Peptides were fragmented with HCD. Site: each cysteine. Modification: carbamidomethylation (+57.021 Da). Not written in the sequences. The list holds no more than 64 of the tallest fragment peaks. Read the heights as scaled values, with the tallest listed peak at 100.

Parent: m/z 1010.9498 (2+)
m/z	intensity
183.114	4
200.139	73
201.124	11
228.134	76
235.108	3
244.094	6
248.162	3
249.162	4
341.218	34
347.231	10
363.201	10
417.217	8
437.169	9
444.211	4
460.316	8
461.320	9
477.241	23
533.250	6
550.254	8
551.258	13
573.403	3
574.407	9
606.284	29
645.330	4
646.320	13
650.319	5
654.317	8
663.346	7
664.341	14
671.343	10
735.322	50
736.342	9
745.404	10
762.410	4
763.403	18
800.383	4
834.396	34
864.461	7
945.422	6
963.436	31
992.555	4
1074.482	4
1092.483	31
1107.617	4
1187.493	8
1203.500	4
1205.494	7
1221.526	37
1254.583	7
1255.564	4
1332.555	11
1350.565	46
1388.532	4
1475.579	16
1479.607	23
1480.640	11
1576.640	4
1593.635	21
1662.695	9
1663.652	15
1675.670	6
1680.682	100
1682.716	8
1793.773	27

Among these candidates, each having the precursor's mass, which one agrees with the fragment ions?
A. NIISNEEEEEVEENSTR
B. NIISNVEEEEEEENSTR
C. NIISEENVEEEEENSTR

Answer: A

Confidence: 99%
Ion assignments:
183.114 int(IS-H2O)
200.139 a2
201.124 int(IS)
228.134 b2
244.094 int(NE)
341.218 b3
363.201 y3
444.211 int(ISNE)
477.241 y4
606.284 y5
654.317 b6-NH3
671.343 b6
735.322 y6
800.383 b7
834.396 y7
945.422 y8-H2O
963.436 y8
1074.482 y9-H2O
1092.483 y9
1187.493 b10
1203.500 y10-H2O
1221.526 y10
1332.555 y11-H2O
1350.565 y11
1479.607 y12
1576.640 y13-NH3
1593.635 y13
1662.695 y14-H2O
1663.652 y14-NH3
1680.682 y14
1793.773 y15